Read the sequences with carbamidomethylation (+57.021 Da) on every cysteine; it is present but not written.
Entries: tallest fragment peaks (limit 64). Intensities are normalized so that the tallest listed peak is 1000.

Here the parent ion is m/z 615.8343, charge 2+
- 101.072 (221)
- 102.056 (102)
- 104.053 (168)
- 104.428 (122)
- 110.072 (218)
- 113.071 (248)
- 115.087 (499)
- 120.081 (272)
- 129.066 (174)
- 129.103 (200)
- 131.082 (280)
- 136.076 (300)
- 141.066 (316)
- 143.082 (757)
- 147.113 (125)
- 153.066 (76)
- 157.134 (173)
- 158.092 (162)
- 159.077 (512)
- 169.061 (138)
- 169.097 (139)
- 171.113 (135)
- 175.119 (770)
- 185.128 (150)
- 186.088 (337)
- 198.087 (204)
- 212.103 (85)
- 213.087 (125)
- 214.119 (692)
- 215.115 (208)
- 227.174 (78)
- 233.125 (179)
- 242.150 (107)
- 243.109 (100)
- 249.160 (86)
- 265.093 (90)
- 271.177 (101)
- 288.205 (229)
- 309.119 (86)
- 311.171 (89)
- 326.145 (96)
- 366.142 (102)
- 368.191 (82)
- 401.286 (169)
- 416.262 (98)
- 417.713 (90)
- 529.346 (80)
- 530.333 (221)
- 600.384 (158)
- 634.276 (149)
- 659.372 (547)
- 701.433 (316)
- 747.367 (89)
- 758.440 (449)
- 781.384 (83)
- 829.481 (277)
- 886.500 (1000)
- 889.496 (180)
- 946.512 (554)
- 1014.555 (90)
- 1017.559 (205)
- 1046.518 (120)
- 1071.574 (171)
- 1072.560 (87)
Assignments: 175.119 -> y1 | 288.205 -> y2 | 416.262 -> y3 | 529.346 -> y4 | 600.384 -> y5 | 701.433 -> y6 | 889.496 -> y8 | 946.512 -> y9 | 1017.559 -> y10 | 143.082 -> b2 | 214.119 -> b3 | 158.092 -> y1-NH3 | 271.177 -> y2-NH3 | 1071.574 -> y11-NH3 | 115.087 -> a2 | 186.088 -> internal AGG | 101.072 -> immonium Q | 104.053 -> immonium M
Suggested sequence: AAAAGGMTALQLR (0.99)
Elemental formula: C51H91N17O16S | Intensity explained: 39% | Bonds covered: 10 of 12 | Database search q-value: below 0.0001 | Stretches of unproven order: G6-M7
Further peaks fit a co-eluting peptide: GTGQGAVEEILR, charge 2, m/z 615.33; its peaks: 159.077 -> b2 | 401.286 -> y3 | 530.333 -> y4 | 659.372 -> y5 | 758.440 -> y6 | 829.481 -> y7 | 886.500 -> y8 | 1014.555 -> y9

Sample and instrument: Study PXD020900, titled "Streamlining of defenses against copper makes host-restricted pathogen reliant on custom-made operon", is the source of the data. Organism: Bordetella bronchiseptica. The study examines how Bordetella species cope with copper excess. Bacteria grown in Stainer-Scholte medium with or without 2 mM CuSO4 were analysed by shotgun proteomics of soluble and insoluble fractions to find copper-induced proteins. Recorded for this sample: material: cells; medium: Stainer-Scholte medium. enzyme=trypsin. What were the spectra measured on? Q Exactive.